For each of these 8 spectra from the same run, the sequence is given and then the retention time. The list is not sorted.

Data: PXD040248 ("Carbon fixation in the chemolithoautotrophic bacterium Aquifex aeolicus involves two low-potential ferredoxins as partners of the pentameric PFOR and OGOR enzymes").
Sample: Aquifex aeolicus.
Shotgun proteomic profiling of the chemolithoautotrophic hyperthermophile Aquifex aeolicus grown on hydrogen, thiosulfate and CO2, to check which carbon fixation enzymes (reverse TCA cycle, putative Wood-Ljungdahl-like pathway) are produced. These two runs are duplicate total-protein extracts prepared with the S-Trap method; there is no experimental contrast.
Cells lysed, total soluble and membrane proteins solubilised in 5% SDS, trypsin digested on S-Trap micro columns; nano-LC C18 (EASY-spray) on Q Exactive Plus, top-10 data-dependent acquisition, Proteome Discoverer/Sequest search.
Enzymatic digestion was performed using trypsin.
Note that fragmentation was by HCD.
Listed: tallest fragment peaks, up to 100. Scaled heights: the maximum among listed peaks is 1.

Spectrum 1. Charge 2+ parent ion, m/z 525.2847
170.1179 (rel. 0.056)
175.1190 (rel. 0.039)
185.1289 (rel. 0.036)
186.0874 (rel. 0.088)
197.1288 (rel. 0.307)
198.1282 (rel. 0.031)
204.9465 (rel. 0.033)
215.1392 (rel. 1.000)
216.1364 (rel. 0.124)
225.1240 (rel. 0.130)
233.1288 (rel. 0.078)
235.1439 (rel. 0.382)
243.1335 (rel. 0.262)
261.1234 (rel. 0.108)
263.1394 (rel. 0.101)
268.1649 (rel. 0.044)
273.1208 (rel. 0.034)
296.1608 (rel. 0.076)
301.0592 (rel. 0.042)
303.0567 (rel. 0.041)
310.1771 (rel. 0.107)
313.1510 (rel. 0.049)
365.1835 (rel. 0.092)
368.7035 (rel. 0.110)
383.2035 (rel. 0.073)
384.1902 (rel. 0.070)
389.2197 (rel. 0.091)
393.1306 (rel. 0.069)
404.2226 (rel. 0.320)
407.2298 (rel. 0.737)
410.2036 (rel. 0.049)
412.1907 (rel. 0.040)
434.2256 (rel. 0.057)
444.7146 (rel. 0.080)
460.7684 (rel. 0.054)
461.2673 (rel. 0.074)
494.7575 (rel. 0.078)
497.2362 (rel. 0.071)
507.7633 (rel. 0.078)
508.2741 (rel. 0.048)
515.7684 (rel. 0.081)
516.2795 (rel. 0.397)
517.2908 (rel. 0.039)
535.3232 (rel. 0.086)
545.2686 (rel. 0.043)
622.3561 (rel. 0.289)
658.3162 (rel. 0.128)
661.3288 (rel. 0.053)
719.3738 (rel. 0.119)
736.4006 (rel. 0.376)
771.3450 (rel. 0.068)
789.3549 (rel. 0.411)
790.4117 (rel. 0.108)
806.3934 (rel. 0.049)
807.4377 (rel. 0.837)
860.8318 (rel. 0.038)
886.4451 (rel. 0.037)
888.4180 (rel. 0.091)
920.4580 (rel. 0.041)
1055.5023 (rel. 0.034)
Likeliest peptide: ELANSKPYK, firm, 99%
Identified fragments:
ion	m/z
int. LA	185.1289
int. AN	186.0874
a2	215.1392
int. SK	216.1364
b2-18	225.1240
int. PY-28	233.1288
b2	243.1335
int. PY	261.1234
y4^2	268.1649
int. ANS	273.1208
b3-18	296.1608
y2	310.1771
y6^2	368.7035
y3-18	389.2197
y7^2	404.2226
y3	407.2298
b4-18	410.2036
y8^2	460.7684
b5-18	497.2362
p-18^2	516.2795
y4	535.3232
y5	622.3561
y6-17	719.3738
y6	736.4006
y7-17	790.4117
y7	807.4377
Recorded at 13.5 min

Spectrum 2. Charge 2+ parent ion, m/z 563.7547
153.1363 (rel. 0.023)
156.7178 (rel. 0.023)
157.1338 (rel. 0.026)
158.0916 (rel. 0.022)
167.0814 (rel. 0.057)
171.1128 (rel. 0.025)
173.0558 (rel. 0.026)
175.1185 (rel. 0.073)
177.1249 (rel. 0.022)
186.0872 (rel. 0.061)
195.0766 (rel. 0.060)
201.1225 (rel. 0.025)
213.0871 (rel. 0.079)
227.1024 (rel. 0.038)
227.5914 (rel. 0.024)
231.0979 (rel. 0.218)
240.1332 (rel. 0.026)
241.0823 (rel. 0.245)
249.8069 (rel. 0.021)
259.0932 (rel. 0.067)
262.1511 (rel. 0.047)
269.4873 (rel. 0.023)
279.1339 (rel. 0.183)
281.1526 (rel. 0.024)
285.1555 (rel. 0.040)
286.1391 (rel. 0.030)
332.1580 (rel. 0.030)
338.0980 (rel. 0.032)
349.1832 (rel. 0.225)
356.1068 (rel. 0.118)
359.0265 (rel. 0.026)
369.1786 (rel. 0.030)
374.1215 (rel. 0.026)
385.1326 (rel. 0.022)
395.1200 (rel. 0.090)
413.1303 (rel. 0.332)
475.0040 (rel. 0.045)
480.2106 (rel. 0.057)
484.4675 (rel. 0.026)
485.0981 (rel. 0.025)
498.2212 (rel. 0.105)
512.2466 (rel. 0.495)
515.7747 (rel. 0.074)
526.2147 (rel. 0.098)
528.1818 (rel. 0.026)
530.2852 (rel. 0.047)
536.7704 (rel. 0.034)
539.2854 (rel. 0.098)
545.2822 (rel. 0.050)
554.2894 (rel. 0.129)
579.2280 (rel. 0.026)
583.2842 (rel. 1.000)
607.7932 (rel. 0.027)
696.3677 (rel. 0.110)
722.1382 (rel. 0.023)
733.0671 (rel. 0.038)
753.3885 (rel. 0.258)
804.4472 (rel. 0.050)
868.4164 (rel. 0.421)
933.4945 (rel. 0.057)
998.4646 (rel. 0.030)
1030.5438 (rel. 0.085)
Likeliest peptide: EEDGLAYSSR, firm, 99%
Identified fragments:
ion	m/z
y1-17	158.0916
int. GL	171.1128
int. DG	173.0558
y1	175.1185
a2	231.0979
b2-18	241.0823
b2	259.0932
y2	262.1511
int. DGL	286.1391
y3-17	332.1580
y3	349.1832
b3-18	356.1068
b3	374.1215
b4-18	413.1303
y4	512.2466
b5-18	526.2147
y5	583.2842
y6	696.3677
y7	753.3885
y8	868.4164
Recorded at 39.8 min

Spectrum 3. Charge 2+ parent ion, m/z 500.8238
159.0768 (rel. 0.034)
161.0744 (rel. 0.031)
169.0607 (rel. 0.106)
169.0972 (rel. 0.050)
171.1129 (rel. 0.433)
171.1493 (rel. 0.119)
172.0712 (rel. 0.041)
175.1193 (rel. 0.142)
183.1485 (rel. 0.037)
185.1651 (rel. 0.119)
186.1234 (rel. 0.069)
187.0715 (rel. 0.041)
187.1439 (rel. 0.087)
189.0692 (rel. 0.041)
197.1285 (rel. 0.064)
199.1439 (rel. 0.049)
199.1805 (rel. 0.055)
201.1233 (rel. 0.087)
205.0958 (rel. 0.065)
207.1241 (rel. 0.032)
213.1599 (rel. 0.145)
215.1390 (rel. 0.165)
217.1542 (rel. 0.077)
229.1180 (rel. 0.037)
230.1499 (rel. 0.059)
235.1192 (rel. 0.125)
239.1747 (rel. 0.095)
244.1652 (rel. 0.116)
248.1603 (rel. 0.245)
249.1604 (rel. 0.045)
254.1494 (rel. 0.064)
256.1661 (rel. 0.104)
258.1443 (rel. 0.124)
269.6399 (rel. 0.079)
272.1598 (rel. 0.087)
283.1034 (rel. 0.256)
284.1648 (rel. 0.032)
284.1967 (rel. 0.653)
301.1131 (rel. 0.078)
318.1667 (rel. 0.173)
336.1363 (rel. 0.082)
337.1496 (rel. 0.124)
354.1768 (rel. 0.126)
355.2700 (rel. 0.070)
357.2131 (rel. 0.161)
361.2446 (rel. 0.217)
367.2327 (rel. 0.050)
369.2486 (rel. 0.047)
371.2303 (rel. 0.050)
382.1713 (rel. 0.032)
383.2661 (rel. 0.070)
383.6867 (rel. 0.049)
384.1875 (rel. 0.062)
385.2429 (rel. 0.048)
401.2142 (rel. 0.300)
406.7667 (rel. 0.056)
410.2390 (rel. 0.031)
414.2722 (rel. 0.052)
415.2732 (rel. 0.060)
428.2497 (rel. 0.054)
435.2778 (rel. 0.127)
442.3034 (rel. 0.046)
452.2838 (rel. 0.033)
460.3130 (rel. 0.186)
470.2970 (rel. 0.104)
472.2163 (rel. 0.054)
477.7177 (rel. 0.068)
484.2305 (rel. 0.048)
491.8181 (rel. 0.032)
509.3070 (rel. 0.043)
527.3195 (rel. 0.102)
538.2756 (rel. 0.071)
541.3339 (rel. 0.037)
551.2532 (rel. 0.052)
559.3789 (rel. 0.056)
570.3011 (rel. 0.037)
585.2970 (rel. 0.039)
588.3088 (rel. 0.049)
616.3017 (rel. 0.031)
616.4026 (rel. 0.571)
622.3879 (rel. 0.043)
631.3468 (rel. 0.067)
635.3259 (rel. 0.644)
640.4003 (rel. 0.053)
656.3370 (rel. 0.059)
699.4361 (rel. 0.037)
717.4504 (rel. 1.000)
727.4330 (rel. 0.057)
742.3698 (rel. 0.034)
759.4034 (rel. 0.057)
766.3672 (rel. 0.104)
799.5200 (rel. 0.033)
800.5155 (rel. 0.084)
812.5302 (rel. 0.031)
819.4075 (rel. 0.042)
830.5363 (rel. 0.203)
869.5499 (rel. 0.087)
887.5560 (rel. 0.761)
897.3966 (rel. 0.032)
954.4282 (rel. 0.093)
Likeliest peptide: LGLTGVVITK, firm, 99%
Identified fragments:
ion	m/z
int. TG	159.0768
b2	171.1129
int. VV-28	171.1493
int. VI-28	185.1651
int. LT-28	187.1439
int. LT-18	197.1285
int. VV	199.1439
int. VI	213.1599
int. LT	215.1390
y2-18	230.1499
y2	248.1603
int. GLT-18	254.1494
int. GVV	256.1661
int. TGV	258.1443
int. GLT	272.1598
b3	284.1967
int. TGVV	357.2131
y3	361.2446
b4-18	367.2327
int. GVVI	369.2486
int. LTGV	371.2303
b4	385.2429
y8-18^2	406.7667
y9-18^2	435.2778
y4-18	442.3034
y4	460.3130
p-18^2	491.8181
b6	541.3339
y5	559.3789
y6	616.4026
b7-18	622.3879
b7	640.4003
y7-18	699.4361
y7	717.4504
y8-18	812.5302
y8	830.5363
y9-18	869.5499
y9	887.5560
Recorded at 91.7 min

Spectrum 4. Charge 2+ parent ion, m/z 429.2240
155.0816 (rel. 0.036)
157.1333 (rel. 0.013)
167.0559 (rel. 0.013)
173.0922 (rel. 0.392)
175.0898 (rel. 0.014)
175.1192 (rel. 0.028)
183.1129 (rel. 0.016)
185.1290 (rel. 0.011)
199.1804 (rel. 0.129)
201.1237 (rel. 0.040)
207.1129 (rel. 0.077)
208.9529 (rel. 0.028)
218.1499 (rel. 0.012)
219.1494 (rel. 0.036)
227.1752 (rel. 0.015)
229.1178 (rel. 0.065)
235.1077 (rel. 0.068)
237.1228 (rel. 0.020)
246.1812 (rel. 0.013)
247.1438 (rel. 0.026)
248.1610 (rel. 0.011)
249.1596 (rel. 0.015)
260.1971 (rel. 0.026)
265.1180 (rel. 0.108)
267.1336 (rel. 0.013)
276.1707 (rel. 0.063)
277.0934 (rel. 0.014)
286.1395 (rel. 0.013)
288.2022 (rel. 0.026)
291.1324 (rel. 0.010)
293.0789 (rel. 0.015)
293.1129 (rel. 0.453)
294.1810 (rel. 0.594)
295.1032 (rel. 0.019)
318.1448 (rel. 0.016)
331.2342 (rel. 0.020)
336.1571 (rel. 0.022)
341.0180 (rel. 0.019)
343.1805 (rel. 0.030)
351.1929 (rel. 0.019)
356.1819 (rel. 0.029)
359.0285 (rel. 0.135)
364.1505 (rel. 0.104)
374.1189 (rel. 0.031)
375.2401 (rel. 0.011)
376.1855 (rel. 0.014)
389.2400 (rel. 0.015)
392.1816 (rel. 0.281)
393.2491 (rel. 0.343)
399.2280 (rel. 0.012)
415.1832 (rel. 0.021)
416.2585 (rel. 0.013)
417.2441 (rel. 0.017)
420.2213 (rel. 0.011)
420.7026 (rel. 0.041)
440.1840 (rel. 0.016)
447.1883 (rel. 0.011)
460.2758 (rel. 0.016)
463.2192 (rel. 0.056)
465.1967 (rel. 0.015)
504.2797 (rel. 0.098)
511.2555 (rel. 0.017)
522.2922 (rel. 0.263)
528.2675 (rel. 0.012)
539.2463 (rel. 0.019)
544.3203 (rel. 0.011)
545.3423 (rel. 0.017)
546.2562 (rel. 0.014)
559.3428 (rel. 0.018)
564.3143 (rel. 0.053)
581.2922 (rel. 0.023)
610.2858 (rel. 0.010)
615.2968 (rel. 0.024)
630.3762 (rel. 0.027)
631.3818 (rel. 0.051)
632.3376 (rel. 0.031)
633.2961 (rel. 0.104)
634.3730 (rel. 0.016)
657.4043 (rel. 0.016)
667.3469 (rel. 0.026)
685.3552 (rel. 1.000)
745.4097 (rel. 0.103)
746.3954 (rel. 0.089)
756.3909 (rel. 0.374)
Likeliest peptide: TAYEVFK, firm, 99%
Identified fragments:
ion	m/z
b2-18	155.0816
b2	173.0922
int. EV-28	201.1237
int. AY-28	207.1129
int. VF-28	219.1494
int. EV	229.1178
int. AY	235.1077
int. VF	247.1438
int. YE-28	265.1180
y2-18	276.1707
int. YE	293.1129
y2	294.1810
b3-18	318.1448
b3	336.1571
y5^2	343.1805
int. AYE	364.1505
y3-18	375.2401
int. EVF	376.1855
int. YEV	392.1816
y3	393.2491
p-18^2	420.2213
b4-18	447.1883
int. AYEV	463.2192
b4	465.1967
y4-18	504.2797
y4	522.2922
int. YEVF	539.2463
b5-18	546.2562
y5-18	667.3469
y5	685.3552
y6	756.3909
Recorded at 55.0 min

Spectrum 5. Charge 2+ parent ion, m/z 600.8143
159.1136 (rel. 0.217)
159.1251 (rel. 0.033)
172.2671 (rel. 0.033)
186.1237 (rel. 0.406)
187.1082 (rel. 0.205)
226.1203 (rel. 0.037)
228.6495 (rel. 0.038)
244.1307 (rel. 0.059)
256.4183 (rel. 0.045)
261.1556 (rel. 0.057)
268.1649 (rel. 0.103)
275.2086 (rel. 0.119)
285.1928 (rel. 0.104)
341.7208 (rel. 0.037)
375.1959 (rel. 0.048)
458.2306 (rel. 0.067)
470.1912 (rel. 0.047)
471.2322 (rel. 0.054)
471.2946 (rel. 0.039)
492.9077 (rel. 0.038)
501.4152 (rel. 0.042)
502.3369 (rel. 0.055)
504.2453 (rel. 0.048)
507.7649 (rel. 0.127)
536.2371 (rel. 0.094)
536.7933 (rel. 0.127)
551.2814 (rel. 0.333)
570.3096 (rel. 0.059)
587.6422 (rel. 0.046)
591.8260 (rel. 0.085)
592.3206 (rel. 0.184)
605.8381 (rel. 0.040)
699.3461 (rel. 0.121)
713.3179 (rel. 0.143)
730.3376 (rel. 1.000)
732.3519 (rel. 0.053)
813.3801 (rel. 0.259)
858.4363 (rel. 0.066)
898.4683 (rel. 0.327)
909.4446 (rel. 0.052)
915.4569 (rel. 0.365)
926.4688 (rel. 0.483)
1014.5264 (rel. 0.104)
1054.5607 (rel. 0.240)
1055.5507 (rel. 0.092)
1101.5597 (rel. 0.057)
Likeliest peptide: VSVGKPEENNK, firm, 99%
Identified fragments:
ion	m/z
a2	159.1136
int. GK	186.1237
b2	187.1082
y2-17	244.1307
y2	261.1556
b3-18	268.1649
int. VGK	285.1928
y3	375.1959
y8^2	458.2306
int. PEEN	470.1912
b5	471.2946
y4	504.2453
y9^2	507.7649
y10^2	551.2814
y6-17	713.3179
y6	730.3376
y7	858.4363
y8	915.4569
y9	1014.5264
y10	1101.5597
Apparently also in the isolation window: RGQEVENLKK (2+, m/z 600.84): y2 275.2086, b4 471.2322, y4 502.3369, b6 699.3461, b8 926.4688, b9 1054.5607
Recorded at 12.4 min

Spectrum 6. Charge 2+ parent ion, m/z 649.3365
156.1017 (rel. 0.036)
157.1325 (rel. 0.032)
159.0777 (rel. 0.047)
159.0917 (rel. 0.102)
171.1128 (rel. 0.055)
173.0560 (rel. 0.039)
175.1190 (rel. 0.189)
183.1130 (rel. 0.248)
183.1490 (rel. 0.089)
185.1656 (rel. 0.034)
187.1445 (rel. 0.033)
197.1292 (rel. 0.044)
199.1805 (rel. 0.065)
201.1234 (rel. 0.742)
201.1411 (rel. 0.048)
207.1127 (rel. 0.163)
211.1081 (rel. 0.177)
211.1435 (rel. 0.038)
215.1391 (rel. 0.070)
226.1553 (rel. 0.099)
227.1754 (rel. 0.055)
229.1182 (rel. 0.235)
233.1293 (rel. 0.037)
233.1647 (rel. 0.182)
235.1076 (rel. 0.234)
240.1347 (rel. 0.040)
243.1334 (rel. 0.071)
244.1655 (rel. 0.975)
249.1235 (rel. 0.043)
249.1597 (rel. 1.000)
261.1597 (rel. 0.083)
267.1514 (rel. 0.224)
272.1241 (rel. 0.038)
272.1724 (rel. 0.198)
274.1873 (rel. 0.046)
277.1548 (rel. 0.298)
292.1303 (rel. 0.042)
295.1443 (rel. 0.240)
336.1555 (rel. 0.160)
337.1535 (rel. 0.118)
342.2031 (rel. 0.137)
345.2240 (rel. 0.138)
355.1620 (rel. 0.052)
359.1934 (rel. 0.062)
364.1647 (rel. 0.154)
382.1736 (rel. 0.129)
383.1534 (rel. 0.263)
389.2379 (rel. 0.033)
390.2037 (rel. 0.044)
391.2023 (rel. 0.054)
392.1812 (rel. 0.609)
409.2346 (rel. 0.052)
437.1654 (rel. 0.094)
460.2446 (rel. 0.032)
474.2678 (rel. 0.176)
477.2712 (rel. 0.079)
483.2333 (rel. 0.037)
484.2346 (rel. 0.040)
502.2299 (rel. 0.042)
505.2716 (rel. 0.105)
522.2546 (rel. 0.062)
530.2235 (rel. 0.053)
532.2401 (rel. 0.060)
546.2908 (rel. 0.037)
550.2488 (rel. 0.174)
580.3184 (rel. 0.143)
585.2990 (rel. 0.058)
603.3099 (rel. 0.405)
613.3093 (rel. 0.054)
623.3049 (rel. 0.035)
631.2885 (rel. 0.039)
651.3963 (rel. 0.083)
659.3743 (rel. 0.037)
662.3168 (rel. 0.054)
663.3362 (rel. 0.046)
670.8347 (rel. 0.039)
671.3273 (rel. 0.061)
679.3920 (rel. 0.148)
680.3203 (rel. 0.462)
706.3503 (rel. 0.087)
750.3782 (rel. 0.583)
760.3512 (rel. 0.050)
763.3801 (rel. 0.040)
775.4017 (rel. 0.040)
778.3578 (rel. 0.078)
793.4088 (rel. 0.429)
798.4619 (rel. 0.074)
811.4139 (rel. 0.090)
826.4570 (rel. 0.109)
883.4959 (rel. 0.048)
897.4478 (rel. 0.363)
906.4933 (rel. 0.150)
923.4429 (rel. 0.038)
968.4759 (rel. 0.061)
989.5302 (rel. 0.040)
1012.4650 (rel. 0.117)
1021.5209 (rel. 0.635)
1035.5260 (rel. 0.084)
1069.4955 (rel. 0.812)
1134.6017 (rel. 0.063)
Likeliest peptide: YIDILGTYDPK, firm, 99%
Identified fragments:
ion	m/z
y2-18	226.1553
y2	244.1655
a2	249.1597
b2	277.1548
int. IDI	342.2031
y3	359.1934
b3	392.1812
int. GTYD	437.1654
a4	477.2712
b4	505.2716
y4	522.2546
y5	623.3049
y6-18	662.3168
y6	680.3203
y7-18	775.4017
y7	793.4088
y8	906.4933
y9	1021.5209
y10	1134.6017
Apparently also in the isolation window: EVGDFFEEAVR (2+, m/z 649.31): y1 175.1190, b2 229.1182, y2 274.1873, y3 345.2240, y4 474.2678, y5 603.3099, y6 750.3782, y7 897.4478, y9 1069.4955
Recorded at 121.0 min

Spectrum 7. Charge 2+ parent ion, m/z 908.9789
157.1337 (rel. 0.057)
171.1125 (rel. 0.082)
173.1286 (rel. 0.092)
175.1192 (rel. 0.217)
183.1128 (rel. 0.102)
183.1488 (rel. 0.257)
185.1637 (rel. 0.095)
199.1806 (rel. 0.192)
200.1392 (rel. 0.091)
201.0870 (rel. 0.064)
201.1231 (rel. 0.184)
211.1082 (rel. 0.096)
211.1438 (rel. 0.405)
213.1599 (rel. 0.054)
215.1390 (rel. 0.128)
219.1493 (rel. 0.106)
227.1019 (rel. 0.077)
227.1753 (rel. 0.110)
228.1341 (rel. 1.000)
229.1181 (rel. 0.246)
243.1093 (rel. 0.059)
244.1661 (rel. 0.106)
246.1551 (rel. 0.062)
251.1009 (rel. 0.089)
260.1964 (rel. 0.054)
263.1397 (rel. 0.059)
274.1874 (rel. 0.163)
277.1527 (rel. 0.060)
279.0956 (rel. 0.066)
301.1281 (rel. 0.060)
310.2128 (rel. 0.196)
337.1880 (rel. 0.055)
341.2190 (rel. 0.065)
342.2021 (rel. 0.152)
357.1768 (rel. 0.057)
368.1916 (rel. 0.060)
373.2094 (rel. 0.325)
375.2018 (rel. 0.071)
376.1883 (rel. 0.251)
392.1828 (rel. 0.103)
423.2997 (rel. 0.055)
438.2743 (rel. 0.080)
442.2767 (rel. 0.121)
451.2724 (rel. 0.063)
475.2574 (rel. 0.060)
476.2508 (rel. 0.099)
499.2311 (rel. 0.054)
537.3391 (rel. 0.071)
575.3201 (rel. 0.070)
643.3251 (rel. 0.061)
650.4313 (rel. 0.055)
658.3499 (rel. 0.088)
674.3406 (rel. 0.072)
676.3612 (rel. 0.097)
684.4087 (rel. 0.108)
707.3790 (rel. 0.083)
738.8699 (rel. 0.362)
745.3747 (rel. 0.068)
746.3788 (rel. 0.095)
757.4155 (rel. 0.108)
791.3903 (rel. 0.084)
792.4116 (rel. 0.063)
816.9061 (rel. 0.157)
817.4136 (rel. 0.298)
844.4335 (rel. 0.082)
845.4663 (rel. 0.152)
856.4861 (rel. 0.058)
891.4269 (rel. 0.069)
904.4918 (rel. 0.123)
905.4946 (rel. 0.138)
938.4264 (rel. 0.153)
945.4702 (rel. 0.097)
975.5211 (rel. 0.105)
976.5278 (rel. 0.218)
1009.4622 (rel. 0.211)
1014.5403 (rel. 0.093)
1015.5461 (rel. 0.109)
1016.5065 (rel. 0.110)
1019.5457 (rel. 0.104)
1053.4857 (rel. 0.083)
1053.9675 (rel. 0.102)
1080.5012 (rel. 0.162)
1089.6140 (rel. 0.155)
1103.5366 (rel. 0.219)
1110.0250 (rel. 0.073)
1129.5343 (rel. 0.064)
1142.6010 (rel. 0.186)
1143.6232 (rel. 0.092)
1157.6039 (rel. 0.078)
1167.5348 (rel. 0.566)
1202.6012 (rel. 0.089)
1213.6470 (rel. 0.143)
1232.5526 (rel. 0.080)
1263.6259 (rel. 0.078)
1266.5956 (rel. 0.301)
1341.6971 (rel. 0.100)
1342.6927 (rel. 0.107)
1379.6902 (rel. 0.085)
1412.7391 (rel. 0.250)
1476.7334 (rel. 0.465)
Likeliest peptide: LNIPIVSAAM[+15.9949]DTVTEAR, firm, 99%
Identified fragments:
ion	m/z
y1	175.1192
a2	200.1392
b2-17	211.1082
b2	228.1341
y2	246.1551
int. PIV	310.2128
b3	341.2190
y3	375.2018
int. IPIV	423.2997
b4	438.2743
y4	476.2508
y5	575.3201
b6	650.4313
y6-18	658.3499
y6	676.3612
y14^2	738.8699
y7	791.3903
y8	938.4264
y9-64	945.4702
y9	1009.4622
y10-64	1016.5065
y10	1080.5012
y11-64	1103.5366
y11	1167.5348
y12-64	1202.6012
y12	1266.5956
b13	1341.6971
b13 M+1	1342.6927
y13	1379.6902
y14-64	1412.7391
y14	1476.7334
Recorded at 130.9 min

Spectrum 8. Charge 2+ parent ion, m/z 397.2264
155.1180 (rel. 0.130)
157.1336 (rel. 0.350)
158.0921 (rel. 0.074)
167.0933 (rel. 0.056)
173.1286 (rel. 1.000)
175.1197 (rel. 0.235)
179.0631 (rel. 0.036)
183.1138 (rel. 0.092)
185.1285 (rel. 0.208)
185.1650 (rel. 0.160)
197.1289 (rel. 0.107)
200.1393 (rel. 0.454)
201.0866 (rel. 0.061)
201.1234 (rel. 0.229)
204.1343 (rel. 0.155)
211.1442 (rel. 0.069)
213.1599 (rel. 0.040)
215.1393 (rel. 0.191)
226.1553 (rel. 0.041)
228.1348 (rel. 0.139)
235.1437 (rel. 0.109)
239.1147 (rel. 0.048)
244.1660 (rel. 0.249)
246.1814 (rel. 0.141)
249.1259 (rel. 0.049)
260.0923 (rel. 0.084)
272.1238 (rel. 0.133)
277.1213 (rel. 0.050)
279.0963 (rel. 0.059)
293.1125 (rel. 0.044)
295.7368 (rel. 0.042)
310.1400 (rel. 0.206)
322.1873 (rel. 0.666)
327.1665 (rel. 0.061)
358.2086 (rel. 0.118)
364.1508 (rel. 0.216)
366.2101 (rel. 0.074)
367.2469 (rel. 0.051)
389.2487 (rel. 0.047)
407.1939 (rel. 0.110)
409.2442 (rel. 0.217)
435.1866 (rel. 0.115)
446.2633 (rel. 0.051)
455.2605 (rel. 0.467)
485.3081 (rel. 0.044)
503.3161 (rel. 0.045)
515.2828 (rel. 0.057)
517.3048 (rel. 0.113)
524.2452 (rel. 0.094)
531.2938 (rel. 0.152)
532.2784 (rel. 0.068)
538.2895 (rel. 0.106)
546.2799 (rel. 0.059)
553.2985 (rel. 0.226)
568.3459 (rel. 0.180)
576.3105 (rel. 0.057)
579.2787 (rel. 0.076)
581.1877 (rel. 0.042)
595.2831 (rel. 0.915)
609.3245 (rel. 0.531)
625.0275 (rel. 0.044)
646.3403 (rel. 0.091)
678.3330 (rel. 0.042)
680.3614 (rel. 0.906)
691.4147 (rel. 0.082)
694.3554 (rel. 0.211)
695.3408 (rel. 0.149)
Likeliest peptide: IAAEYVK, firm, 99%
Identified fragments:
ion	m/z
a2	157.1336
b2	185.1285
y2	246.1814
int. AAE	272.1238
int. AEY	364.1508
y3	409.2442
int. AAEY	435.1866
y4	538.2895
y5	609.3245
y6	680.3614
Recorded at 29.9 min